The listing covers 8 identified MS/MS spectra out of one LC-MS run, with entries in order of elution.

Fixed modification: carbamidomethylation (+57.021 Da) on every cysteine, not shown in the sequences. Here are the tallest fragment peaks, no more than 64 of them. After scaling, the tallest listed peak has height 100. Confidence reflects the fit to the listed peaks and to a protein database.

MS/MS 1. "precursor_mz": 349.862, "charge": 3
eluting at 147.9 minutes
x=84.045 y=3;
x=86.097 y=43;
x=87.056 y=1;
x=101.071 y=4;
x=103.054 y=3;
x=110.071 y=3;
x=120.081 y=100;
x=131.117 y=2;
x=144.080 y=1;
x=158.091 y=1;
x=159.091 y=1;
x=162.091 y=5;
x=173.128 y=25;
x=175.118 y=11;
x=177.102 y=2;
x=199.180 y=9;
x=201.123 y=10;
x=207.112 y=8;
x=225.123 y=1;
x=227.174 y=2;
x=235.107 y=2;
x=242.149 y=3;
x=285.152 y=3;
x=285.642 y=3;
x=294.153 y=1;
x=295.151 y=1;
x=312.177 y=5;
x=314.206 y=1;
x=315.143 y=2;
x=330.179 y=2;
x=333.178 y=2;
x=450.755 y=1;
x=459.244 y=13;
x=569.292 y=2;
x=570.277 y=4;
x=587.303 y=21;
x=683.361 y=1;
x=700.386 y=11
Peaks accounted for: y1 +R at 175.12; y2 +H at 312.18; y3 +F at 459.24; y4 +Q at 587.30; y4^2 at 294.15; y5 +I at 700.39; y7^2 +SL at 450.76; b2 +FS at 235.11; y1-17 at 158.09; y2-17 at 295.15; y4-18 at 569.29; y4-17 at 570.28; y4-17^2 at 285.64; y5-17 at 683.36; b3-18 at 330.18; a2 at 207.11; int SL-28 at 173.13; int LI-28 at 199.18; int SL at 201.12; int LI at 227.17; int IQ at 242.15; int SLI at 314.21; imm. Q-17 at 84.05; imm. L/I at 86.10; imm. Q at 101.07; imm. H at 110.07; imm. F at 120.08
Suggested sequence: FSLIQFHR
Chance of being right: 0.99
Monoisotopic mass: 1046.5661 Da | Source protein: CASP8-associated protein 2 (CASP8AP2, Q9UKL3) | Order not shown by the fragments: none

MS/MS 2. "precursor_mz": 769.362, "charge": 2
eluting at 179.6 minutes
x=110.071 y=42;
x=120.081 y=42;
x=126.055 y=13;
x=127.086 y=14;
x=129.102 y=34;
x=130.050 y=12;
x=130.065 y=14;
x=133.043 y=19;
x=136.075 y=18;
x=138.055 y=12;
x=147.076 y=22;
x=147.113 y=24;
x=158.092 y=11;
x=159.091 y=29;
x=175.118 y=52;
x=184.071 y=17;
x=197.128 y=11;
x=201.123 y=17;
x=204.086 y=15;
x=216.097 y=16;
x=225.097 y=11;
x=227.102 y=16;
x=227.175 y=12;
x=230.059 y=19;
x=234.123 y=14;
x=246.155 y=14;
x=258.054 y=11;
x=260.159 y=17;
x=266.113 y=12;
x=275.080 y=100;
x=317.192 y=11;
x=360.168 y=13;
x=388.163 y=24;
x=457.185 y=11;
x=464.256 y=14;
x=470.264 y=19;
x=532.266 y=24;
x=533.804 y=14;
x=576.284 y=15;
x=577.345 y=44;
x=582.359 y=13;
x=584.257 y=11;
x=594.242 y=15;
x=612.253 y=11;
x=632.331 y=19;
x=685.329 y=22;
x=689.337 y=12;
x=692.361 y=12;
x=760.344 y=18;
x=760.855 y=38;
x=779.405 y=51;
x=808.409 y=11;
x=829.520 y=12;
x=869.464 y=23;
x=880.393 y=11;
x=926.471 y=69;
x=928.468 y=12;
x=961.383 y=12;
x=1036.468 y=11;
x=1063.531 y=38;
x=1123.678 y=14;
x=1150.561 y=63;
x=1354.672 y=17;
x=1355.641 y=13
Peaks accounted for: y1 +R at 175.12; y2 +A at 246.16; y3 +A at 317.19; y4 +F at 464.26; y5 +I at 577.35; y6 +D at 692.36; y7 +S at 779.41; y8 +F at 926.47; y9 +H at 1063.53; y9^2 at 532.27; y10 +S at 1150.56; y11^2 +I at 632.33; y12^2 +N at 689.34; b2 +CN at 275.08; b3 +I at 388.16; b5 +SH at 612.25; b8 +FSD at 961.38; y1-17 at 158.09; b2-17 at 258.05; b4-18 at 457.19; b5-18 at 594.24; a1 at 133.04; a3 at 360.17; a5 at 584.26; precursor-17^2 at 760.86; int IS at 201.12; int SH at 225.10; imm. H at 110.07; imm. F at 120.08
Suggested sequence: CNISHFSDIFAAR
Chance of being right: 0.99
Monoisotopic mass: 1536.7143 Da | Source protein: Arginine-glutamic acid dipeptide repeats protein (RERE, Q9P2R6) | Order not shown by the fragments: none

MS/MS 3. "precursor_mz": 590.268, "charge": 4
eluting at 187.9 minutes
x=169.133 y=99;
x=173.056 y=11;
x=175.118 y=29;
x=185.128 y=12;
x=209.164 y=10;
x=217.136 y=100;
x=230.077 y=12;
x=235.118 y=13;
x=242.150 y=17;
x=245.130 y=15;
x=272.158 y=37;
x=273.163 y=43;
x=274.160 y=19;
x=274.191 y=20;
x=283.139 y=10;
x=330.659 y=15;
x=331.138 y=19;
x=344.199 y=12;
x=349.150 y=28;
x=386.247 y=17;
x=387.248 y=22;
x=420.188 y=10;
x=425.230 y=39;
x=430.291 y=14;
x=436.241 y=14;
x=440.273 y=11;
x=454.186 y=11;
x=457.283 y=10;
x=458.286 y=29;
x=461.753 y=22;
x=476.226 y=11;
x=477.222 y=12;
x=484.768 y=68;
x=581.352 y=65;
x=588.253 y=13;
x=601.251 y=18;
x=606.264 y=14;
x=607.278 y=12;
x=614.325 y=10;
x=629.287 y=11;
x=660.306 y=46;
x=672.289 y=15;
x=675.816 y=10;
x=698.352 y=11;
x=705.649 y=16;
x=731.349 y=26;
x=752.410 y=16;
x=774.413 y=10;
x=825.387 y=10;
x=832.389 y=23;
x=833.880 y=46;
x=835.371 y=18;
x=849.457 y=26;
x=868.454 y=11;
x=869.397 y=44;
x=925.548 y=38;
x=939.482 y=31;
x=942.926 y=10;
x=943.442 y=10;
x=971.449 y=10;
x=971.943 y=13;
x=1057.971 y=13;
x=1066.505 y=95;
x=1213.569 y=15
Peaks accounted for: y1 +R at 175.12; y2 +V at 274.19; y5 +PCE at 660.31; y5^2 at 330.66; y6 +A at 731.35; y7 +T at 832.39; y9 +PH at 1066.51; y10 +F at 1213.57; y11^2 +H at 675.82; y14^2 +GCV at 833.88; y15^2 +A at 869.40; y16^2 +F at 942.93; y17^2 +G at 971.45; b2 +IM at 245.13; y8-18^2 at 476.23; a2 at 217.14; a3 at 274.16; int GN(+0.98)G at 230.08; int GCVH at 454.19; y17^2 iso1 at 971.94
Suggested sequence: IMGN(+0.98)GFAGCVHFPHTAPCEVR
Chance of being right: 0.99
Monoisotopic mass: 2357.0504 Da | Source protein: Mediator of RNA polymerase II transcription subunit 25 (MED25, Q71SY5) | Order not shown by the fragments: I1-M2, G3-N4, G8-V10, P13-H14, P17-E19

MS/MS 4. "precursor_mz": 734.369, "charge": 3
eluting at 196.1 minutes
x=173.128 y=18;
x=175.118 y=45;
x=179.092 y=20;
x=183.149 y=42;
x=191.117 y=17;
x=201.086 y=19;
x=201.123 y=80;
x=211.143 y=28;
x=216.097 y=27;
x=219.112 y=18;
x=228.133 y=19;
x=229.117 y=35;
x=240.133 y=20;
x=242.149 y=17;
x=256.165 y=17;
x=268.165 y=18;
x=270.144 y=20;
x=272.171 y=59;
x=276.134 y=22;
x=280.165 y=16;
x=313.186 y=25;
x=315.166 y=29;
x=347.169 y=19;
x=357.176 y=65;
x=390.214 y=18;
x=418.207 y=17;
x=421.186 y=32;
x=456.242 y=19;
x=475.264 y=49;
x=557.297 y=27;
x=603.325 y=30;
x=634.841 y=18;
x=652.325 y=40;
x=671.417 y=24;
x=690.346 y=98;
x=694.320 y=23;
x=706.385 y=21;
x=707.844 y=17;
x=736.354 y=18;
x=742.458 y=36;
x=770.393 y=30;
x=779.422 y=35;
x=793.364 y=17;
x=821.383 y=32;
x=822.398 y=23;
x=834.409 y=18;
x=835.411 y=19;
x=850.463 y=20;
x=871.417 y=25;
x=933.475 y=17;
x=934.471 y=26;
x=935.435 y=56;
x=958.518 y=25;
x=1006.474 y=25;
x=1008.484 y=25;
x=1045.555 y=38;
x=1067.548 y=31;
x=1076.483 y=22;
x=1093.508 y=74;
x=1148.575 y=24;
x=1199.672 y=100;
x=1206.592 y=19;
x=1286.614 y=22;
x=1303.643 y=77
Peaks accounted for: y1 +R at 175.12; y5 at 475.26; y6 +Q at 603.33; y7 +S at 690.35; y8 +M at 821.38; y9 +N at 935.44; y10 +A at 1006.47; y11 +S at 1093.51; y12 +L at 1206.59; y13 +P at 1303.64; y13^2 at 652.33; b2 +DL at 229.12; b3 +Q at 357.18; b4 +V at 456.24; b5 +T at 557.30; b7 +NV at 770.39; y11-17 at 1076.48; y13-17 at 1286.61; y14-17^2 at 707.84; a2 at 201.12; int PL-28 at 183.15; int PL at 211.14; int TN at 216.10; int QV at 228.13; int LQ at 242.15; int VTN at 315.17
Suggested sequence: DLQVTNVQPLSANMSQGGVSR
Chance of being right: 0.99
Monoisotopic mass: 2200.0906 Da | Source protein: Zinc finger protein 40 (HIVEP1, P15822) | Order not shown by the fragments: D1-L2, N6-V7, G17-S20

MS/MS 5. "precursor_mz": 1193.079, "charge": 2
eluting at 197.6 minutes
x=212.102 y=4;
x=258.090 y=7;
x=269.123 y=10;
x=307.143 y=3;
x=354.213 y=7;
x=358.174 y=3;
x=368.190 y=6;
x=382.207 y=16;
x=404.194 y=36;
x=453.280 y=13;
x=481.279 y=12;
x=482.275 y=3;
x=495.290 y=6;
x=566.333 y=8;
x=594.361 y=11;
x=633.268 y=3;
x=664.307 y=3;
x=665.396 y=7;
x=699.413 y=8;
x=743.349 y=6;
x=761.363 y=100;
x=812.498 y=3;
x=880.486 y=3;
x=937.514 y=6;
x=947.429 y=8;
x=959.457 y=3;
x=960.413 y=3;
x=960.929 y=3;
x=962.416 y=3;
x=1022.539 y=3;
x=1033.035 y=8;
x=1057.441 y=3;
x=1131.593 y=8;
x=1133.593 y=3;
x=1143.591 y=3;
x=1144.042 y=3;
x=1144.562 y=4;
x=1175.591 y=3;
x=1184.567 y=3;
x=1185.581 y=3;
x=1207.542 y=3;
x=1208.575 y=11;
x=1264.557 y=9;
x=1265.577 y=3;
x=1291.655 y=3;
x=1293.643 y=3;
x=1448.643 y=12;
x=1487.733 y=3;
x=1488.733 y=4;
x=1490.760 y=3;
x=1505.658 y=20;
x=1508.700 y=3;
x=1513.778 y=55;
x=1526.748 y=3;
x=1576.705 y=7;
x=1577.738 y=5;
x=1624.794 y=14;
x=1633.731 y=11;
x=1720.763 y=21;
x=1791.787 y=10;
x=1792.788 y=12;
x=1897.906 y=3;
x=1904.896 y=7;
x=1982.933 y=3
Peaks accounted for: y2 +CK at 307.14; y3 +P at 404.19; y5 +PY at 664.31; y6 +P at 761.36; y8 +GE at 947.43; y10 +PY at 1207.54; y11 +G at 1264.56; y13 +PS at 1448.64; y14 +G at 1505.66; y15 +A at 1576.71; y16 +G at 1633.73; y17 +S at 1720.76; y18 +A at 1791.79; y19 +L at 1904.90; b4 at 368.19; b5 +I at 481.28; b6 +L at 594.36; b7 +A at 665.40; b10 +SGA at 880.49; b11 +G at 937.51; b18 at 1624.79; a5 at 453.28; precursor-17^2 at 1184.57; int PN at 212.10; int PC at 258.09; int PNG at 269.12; int PPY at 358.17; int PNGI at 382.21; int PNGIL at 495.29; y18 iso1 at 1792.79
Suggested sequence: VPNGILASGAGPSGPYGEPPYPCK
Chance of being right: 0.99
Monoisotopic mass: 2384.1471 Da | Source protein: Hypermethylated in cancer 2 protein (HIC2, Q96JB3) | Order not shown by the fragments: V1-G4, P12-S13, P15-Y16, G17-E18, P20-Y21, C23-K24

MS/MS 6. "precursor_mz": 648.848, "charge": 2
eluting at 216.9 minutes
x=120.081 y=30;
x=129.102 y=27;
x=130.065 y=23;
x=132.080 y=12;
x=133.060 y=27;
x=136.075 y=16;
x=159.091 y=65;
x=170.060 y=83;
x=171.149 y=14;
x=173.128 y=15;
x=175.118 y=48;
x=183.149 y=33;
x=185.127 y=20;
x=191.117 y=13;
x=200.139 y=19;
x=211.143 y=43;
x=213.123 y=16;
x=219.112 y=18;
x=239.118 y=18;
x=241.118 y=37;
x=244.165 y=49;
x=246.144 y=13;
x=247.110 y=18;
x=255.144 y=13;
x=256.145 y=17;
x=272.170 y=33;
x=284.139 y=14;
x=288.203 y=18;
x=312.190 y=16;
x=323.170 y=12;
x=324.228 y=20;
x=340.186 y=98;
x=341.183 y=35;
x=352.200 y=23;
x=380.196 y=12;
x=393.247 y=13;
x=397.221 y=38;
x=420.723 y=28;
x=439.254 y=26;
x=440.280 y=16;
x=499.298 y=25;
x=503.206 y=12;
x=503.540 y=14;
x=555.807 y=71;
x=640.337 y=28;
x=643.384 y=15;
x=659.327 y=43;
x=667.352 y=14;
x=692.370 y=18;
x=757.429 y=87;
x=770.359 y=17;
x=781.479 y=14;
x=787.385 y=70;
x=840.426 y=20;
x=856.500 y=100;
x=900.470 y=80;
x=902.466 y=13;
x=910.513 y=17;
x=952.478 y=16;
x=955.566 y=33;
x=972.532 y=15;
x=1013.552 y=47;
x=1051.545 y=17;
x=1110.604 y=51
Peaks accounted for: y1 +R at 175.12; y2 +P at 272.17; y5 +GGL at 499.30; y6 +C at 659.33; y7 +Q at 787.39; y8 +L at 900.47; y9 +L at 1013.55; y10 +P at 1110.60; y10^2 at 555.81; b2 +WP at 284.14; b3 +L at 397.22; y2-17 at 255.14; y7-17 at 770.36; a2 at 256.15; precursor-17^2 at 640.34; int PLL at 324.23; imm. W at 159.09
Suggested sequence: WPLLQCGGLPR
Chance of being right: 0.99
Monoisotopic mass: 1295.6809 Da | Source protein: Zinc finger protein 335 (ZNF335, Q9H4Z2) | Order not shown by the fragments: G7-L9

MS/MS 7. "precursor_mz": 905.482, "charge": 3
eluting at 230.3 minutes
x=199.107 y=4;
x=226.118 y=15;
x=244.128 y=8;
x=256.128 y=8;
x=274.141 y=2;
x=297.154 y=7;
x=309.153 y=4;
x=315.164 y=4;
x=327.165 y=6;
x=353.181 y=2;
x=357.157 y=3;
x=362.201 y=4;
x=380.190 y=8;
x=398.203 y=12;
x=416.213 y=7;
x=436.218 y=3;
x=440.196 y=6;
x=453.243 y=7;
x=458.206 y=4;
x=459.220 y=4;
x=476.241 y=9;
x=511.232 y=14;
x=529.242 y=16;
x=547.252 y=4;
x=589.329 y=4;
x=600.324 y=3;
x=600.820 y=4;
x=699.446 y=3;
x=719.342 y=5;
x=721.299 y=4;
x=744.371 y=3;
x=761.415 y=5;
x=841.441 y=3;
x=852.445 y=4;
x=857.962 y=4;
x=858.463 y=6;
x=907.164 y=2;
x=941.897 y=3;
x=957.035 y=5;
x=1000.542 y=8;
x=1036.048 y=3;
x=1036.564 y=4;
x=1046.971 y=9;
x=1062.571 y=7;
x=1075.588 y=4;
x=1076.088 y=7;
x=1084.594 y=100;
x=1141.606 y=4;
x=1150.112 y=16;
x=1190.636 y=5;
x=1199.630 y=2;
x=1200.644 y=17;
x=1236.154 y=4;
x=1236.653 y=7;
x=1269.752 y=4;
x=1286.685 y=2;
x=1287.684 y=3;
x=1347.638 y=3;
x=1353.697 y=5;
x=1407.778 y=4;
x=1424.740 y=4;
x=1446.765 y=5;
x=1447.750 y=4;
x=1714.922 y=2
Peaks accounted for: y3 +SQK at 362.20; y4 +N at 476.24; y5 +I at 589.33; y7 +TA at 761.42; y10 +AMV at 1062.57; y16 at 1714.92; y16^2 at 857.96; y18^2 +VV at 957.04; y19^2 +S at 1000.54; y21^2 +PA at 1084.59; y22^2 +M at 1150.11; y23^2 +T at 1200.64; y24^2 +A at 1236.15; y25^2 +T at 1286.69; b3 +AAT at 244.13; b4 +A at 315.16; b5 +T at 416.21; b6 +M at 547.25; y4-17 at 459.22; y21-18^2 at 1075.59; y21-17^2 at 1076.09; y22-17^2 at 1141.61; b3-18 at 226.12; b4-18 at 297.15; b5-18 at 398.20; b6-18 at 529.24; int PT at 199.11; int PAS at 256.13; y16^2 iso1 at 858.46; y24^2 iso1 at 1236.65
Suggested sequence: AATATMPASVVGQRPTIAMVTAINSQK
Chance of being right: 0.99
Monoisotopic mass: 2713.4255 Da | Source protein: PHD finger protein 21A (PHF21A, Q96BD5) | Order not shown by the fragments: P7-A8, G12-I17, A18-V20, T21-A22, S25-K27

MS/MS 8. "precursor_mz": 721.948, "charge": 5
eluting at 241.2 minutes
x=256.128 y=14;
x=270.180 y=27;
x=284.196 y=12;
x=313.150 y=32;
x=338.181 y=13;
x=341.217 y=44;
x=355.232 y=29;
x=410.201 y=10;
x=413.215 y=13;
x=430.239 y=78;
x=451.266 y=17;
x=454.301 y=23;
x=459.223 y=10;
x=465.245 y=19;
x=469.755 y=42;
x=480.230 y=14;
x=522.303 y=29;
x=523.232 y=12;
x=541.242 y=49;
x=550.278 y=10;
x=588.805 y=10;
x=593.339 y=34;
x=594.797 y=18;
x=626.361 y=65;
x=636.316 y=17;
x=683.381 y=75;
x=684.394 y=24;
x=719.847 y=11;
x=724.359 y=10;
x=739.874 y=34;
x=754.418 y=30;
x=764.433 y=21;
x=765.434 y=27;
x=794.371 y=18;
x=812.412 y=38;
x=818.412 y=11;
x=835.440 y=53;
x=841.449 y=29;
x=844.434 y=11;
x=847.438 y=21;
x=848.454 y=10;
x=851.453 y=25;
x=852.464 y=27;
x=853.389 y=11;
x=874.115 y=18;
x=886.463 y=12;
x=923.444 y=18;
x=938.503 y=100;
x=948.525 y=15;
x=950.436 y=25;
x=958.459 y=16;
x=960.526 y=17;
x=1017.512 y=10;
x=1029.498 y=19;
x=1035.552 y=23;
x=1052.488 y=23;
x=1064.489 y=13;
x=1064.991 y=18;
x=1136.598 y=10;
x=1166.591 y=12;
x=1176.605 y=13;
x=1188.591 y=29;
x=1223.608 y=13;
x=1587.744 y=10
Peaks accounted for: y4 at 430.24; y6 +PV at 626.36; y7 +G at 683.38; y8 +A at 754.42; y9 +S at 841.45; y10 +P at 938.50; y10^2 at 469.76; y12 +PM at 1166.59; y13 +G at 1223.61; y16^2 +PSA at 739.87; b4 at 413.22; b5 +H at 550.28; b10 at 1029.50; b16 at 1587.74; b16^2 at 794.37; b20^2 at 950.44; b22^2 +PM at 1064.49; b15-18^2 at 719.85; int PSA at 256.13; int PSAG at 313.15; int PSAGP at 410.20; int PSAGPM at 541.24; b22^2 iso1 at 1064.99
Suggested sequence: APPFHPPGPMPSVGSMPSAGPMPSAGPMPSAGPVPSAR
Chance of being right: 0.90
Monoisotopic mass: 3604.7088 Da | Source protein: Proline-, glutamic acid- and leucine-rich protein 1 (PELP1, Q8IZL8) | Order not shown by the fragments: A1-F4, P6-M10, P11-M16, P17-G20, P21-M22, P23-A25, P27-M28, P33-V34, P35-R38

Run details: Material from Homo sapiens was analysed. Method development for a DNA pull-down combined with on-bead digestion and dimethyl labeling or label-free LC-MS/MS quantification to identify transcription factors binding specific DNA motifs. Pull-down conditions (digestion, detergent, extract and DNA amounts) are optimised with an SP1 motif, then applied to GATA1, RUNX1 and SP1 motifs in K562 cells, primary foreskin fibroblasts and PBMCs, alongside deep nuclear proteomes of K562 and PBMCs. Sample conditions: strain: K562; treatment: none (nuclear proteome); extract: nuclear extract, FASP digest; method: label-free, SAX fractionation; fraction: SAX pH 11. The enzyme used for digestion was trypsin. Fragmentation used: HCD.